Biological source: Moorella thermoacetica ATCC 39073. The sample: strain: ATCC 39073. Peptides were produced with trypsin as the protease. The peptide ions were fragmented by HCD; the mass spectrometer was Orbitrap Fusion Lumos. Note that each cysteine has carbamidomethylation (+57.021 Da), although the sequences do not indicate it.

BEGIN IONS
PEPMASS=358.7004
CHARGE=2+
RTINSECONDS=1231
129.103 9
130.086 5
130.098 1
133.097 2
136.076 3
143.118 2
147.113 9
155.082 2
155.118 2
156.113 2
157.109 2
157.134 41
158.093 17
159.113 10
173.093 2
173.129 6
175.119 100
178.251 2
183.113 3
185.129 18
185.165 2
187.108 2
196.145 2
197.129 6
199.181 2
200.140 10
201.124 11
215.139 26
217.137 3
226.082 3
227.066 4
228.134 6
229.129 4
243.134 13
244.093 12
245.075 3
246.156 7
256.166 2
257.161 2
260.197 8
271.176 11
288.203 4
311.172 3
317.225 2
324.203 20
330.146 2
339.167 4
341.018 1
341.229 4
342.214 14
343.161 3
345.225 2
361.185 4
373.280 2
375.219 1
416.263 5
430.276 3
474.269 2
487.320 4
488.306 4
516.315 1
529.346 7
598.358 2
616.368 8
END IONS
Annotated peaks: 147.113 [y_1] | 260.197 [y_2] | 375.219 [y_3] | 228.134 [b_3] | 129.103 [y_1-H2O] | 130.086 [y_1-NH3] | 143.118 [a_2] | 200.140 [a_3]
Possible identities:
1) GIGGGDLK	good, 90%
Modified residues: none | Elemental formula: C30H53N9O11 | Error: -0.3 ppm | Matched intensity: 11% | Cleavages seen: 4 of 7 | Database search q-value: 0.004 | Measured neutral mass: 715.386 Da | Residues the ladder does not order: G1-G3